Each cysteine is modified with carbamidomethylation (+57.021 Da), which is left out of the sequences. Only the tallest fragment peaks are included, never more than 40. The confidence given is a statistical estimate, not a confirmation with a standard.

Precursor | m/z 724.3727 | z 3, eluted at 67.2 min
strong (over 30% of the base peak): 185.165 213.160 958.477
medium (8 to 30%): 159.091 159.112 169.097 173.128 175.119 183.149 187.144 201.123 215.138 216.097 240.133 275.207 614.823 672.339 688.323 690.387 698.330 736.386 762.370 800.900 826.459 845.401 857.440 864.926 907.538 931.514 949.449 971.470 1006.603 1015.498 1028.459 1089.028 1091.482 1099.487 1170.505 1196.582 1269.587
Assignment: no confident match
Neutral mass: 2170.096 Da

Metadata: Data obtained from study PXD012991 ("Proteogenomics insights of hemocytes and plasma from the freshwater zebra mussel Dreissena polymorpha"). The sample material stems from Dreissena polymorpha. Protein cleavage by trypsin. Which instrument? Q Exactive.